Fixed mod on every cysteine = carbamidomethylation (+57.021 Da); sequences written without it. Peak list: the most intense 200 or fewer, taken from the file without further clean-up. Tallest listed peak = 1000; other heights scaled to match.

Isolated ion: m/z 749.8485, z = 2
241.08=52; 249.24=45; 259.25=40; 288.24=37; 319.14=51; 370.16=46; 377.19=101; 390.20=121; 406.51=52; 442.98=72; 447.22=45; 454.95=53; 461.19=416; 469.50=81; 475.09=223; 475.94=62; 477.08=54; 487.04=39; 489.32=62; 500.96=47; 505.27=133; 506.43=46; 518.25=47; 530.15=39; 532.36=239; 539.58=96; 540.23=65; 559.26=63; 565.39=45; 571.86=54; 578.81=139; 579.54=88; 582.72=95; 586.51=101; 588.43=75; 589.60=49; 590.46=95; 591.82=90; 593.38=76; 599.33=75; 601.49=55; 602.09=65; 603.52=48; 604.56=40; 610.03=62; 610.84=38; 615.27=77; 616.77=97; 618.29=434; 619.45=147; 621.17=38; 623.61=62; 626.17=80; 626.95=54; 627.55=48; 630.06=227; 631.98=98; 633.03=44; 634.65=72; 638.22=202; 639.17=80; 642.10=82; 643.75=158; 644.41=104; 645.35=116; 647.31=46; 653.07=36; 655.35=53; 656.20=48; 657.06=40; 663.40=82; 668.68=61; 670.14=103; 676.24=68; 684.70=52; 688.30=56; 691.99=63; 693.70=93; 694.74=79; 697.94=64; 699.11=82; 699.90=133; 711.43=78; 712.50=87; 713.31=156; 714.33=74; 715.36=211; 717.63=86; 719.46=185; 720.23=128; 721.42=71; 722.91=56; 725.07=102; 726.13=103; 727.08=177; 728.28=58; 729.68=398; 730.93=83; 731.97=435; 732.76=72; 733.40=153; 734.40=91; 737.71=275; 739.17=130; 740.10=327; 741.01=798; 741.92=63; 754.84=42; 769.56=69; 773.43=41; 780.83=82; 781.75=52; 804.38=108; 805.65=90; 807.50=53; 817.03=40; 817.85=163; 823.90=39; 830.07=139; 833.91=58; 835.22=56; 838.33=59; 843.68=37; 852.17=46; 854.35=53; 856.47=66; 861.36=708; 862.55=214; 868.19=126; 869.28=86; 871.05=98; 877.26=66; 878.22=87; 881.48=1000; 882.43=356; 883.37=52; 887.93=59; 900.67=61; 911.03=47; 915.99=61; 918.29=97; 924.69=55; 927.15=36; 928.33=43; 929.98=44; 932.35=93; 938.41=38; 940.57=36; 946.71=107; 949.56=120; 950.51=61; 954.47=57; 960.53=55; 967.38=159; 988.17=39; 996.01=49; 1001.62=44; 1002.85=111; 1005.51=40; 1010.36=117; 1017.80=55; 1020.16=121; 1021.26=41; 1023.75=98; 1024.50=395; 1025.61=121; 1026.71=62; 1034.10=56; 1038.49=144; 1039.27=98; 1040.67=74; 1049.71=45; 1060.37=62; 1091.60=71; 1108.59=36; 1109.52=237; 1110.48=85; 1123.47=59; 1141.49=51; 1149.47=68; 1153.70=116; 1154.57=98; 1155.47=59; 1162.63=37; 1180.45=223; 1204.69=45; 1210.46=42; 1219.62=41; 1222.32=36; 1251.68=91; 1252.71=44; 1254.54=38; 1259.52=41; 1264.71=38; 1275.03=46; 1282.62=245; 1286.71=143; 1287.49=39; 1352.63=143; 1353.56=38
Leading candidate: SEEEYDTLAAAATK, 0.99
Formula: C63H99N15O27; Theoretical neutral mass: 1497.6835 Da; Precursor error: -0.7 ppm; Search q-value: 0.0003; Protein's organism: Ceratopteris richardii; Neutral mass: 1497.682 Da; Residues the ladder does not order: S1-E2, D6-T7, A12-T13
Fragment ions:
319.14 → y3+
390.20 → y4+
461.19 → y5+
475.09 → b4+
475.94 → b4+ iso1
532.36 → y6+
638.22 → b5+
639.17 → b5+ iso1
645.35 → y7+
741.01 → precursor-H2O++
854.35 → b7+
861.36 → y9+
862.55 → y9+ iso1
967.38 → b8+
1024.50 → y10+
1025.61 → y10+ iso1
1038.49 → b9+
1109.52 → b10+
1110.48 → b10+ iso1
1153.70 → y11+
1154.57 → y11+ iso1
1180.45 → b11+
1282.62 → y12+
1352.63 → b13+
1353.56 → b13+ iso1

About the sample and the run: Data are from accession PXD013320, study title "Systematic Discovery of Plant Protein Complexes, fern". Species sampled: Ceratopteris richardii. The sample: run type: fraction series; material: frond extract; extract: native extract, size exclusion chromatography. The peptides result from digestion with trypsin. Source instrument: Orbitrap Fusion. Low-resolution MS/MS; allow 0.5 m/z on fragment masses.